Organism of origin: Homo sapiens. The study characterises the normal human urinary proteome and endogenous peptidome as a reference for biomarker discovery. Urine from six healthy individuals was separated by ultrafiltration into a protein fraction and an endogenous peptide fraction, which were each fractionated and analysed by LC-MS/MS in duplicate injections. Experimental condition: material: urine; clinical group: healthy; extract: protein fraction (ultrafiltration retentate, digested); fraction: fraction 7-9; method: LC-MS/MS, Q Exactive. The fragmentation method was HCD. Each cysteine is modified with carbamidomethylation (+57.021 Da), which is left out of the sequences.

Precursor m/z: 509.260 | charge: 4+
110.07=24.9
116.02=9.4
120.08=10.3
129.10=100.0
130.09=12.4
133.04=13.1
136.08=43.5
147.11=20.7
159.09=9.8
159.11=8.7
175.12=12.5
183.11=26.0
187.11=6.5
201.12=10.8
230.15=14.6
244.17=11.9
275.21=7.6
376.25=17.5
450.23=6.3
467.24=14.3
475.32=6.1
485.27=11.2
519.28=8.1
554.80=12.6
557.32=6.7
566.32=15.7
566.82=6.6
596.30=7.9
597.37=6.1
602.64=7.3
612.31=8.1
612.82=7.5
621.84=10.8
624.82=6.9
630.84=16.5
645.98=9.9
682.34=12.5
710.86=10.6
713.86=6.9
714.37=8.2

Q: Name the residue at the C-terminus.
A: K = lysine.

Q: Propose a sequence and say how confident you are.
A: EVKEQCEERIEEVTKK
ID confidence: secure, 99%

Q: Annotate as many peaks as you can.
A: 129.10 [y1-H2O] | 130.09 [y1-NH3] | 133.04 [immonium C(cam)] | 147.11 [y1] | 159.11 [y4(3+)] | 201.12 [a2] | 275.21 [y2] | 376.25 [y3] | 475.32 [y4] | 485.27 [int VKEQ] | 557.32 [y9-H2O(2+)] | 566.32 [y9(2+)] | 596.30 [b5-H2O] | 602.64 [y14(3+)] | 621.84 [y10-H2O(2+)] | 630.84 [y10(2+)] | 710.86 [y11(2+)]

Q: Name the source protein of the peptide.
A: Golgi membrane protein 1 (GOLM1, Q8NBJ4), residues 165 to 180.

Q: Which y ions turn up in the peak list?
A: y1, y2, y3, y4, y9, y10, y11 and y14.

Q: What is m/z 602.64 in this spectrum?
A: m/z 602.64 represents y14(3+), namely the last 14 residues (KEQCEERIEEVTKK), charge 3+.